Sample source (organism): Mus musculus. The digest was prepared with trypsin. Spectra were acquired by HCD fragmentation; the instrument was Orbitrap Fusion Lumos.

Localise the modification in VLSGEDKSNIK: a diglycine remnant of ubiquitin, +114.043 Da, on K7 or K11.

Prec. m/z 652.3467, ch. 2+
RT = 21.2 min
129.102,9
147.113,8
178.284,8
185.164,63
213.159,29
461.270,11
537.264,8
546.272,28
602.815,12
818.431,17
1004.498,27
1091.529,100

The site that agrees with y1 at 147.113 and y4 at 461.270 is K7 and not K11. K7 is the modified position, so the peptide reads VLSGEDK[+114.0429]SNIK.

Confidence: firm, 99%
Fragment matches: 147.113 = y1 +K, 461.270 = y4 +SNI, 818.431 = y6 +DK[+114.0429], 1004.498 = y8 +GE, 1091.529 = y9 +S, 546.272 = y9^2, 602.815 = y10^2 +L, 213.159 = b2 +VL, 129.102 = y1-18, 537.264 = y9-18^2, 185.164 = a2